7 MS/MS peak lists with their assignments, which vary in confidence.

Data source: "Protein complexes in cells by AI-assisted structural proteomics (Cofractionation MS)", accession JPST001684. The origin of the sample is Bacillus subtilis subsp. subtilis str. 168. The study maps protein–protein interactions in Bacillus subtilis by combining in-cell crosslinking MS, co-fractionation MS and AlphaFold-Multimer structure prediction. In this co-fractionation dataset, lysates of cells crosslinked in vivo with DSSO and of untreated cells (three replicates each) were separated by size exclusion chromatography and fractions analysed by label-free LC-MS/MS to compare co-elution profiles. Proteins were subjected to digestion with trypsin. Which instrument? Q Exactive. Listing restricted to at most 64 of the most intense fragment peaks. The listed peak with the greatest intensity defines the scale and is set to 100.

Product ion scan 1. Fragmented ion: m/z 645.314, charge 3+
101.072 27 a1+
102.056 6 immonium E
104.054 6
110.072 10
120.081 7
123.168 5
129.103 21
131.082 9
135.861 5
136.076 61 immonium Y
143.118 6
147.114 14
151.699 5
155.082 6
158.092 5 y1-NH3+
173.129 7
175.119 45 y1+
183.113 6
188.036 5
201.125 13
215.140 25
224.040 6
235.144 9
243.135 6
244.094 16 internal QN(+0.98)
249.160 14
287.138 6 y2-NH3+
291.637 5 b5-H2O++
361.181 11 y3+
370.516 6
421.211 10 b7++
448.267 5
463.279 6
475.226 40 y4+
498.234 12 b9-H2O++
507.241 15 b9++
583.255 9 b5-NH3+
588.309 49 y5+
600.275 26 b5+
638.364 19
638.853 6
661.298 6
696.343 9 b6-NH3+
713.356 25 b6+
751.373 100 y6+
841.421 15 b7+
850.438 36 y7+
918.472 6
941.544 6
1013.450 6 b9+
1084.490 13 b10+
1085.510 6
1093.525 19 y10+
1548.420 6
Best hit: QAREDIQN(+0.98)GAVYINGER - 95%

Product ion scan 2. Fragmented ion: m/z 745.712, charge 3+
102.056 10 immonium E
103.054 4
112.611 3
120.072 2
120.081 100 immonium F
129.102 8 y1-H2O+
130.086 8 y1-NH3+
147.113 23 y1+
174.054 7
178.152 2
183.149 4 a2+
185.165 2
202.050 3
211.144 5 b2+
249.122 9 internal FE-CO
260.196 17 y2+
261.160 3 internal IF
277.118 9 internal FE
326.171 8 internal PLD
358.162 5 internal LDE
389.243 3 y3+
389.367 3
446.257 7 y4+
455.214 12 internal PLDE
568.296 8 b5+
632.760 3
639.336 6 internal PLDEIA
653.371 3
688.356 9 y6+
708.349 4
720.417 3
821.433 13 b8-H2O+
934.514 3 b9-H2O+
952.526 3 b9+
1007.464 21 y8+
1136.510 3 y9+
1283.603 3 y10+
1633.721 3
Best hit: LPLDEIASIFETW(+31.99)NQGELK - 85%

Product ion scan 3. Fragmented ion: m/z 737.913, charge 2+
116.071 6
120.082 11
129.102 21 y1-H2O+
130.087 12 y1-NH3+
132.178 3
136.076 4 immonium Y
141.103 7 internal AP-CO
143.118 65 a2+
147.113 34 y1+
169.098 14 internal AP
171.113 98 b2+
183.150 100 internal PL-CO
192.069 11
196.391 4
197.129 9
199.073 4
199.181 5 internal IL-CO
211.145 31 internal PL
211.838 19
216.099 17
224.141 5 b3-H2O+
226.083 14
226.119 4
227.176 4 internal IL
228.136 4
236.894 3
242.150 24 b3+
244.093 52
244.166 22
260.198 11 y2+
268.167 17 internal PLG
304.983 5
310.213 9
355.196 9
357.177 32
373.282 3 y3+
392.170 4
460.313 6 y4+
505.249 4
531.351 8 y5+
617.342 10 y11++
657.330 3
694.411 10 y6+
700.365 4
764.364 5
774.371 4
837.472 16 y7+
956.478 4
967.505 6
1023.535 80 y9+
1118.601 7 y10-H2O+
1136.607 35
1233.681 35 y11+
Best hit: GLAPLGEE(+14.02)YASILK - 90%

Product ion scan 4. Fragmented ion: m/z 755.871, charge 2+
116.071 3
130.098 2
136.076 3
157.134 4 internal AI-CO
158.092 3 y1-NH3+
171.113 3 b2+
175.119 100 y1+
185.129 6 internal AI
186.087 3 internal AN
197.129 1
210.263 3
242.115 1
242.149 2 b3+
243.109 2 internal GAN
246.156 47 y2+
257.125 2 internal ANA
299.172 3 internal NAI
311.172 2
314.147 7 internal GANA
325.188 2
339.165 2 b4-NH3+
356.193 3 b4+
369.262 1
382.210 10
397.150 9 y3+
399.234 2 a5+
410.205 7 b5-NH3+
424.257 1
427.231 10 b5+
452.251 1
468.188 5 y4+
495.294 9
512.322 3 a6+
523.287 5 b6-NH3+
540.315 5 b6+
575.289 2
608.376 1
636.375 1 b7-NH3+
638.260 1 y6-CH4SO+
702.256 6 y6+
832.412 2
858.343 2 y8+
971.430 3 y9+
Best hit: LGANAILGVSM[+15.9949]AC[+47.9847]AR - 40%

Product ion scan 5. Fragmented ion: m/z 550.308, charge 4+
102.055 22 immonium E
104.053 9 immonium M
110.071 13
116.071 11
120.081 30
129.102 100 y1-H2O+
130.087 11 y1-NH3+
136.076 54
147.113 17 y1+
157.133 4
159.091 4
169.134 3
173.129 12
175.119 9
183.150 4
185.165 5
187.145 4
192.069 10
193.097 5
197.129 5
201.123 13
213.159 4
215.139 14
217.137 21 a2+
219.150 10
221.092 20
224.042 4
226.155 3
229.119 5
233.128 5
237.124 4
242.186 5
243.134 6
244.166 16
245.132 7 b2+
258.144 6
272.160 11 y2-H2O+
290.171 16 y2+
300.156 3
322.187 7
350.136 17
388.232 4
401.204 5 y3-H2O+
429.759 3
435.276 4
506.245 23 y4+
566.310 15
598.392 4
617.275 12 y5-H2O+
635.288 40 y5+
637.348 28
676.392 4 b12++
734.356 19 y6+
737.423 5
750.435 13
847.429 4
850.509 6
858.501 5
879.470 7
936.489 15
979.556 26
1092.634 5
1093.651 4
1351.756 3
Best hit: MLKPLGDRVVIELVESEE(+14.02)K - 35%

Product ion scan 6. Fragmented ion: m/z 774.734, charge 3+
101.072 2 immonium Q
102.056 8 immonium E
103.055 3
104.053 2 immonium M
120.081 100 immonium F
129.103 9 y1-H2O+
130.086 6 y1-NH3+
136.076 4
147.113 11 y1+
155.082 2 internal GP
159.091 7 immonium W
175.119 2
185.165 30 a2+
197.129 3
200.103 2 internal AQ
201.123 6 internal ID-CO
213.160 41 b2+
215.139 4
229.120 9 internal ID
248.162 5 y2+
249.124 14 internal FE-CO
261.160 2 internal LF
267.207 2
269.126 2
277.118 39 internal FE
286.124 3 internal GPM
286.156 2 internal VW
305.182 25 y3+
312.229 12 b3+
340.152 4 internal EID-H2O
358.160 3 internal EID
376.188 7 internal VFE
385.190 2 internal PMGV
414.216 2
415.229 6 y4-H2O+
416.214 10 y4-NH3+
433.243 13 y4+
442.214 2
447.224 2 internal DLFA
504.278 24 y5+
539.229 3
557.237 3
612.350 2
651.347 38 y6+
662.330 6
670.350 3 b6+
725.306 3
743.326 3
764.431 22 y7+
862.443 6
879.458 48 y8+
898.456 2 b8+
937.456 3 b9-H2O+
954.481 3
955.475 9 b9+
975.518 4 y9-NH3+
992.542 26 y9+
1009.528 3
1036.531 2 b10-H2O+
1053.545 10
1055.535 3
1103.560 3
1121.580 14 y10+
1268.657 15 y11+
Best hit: LVVWN(+0.98)GPMGVFEIDLFAQGTK - 80%

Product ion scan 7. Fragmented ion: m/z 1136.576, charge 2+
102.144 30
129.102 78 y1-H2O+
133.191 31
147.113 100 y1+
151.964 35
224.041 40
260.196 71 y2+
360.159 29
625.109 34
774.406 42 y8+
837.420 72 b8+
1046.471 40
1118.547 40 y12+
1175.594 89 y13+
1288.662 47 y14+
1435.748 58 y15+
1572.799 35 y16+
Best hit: ELAESGIHFIGTGVSGGE(+14.02)EGALK - 20% or ELAESGIHFIGTGVSGGEE(+14.02)GALK - 20%